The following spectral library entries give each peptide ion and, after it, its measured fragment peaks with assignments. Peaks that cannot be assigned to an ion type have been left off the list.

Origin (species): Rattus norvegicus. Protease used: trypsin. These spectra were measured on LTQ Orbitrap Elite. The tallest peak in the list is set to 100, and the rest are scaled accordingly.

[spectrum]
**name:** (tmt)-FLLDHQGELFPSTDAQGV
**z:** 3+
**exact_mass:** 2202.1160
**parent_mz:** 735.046
|peak_mz|Abund|Ion|
|:-:|:-:|:-:|
|101.071|20|imm Q|
|110.071|20|imm H|
|118.086|15|y1|
|120.080|15|imm F|
|159.076|10|internal-GE-CO|
|175.107|17|y2|
|185.091|12|internal-PS|
|187.071|10|internal-GE|
|217.081|6|internal-TD|
|230.170|23|intact tag|
|285.155|9|y3-H2O|
|315.130|7|internal-QGE|
|377.239|9|b1|
|401.167|21|internal-PSTD|
|428.251|12|b5^2+|
|490.324|15|b2|
|492.278|34|b6^2+|
|512.283|8|b7-NH3^2+|
|520.793|17|b7^2+|
|576.309|10|b8-H2O^2+|
|585.311|100|b8^2+|
|603.409|9|b3|
|641.853|67|b9^2+|
|715.392|15|b10^2+|
|718.435|41|b4|
|855.495|24|b5|
|915.484|9|b14^2+|
|983.559|9|b6|
|1169.634|13|b8|
Assignment confidence: confident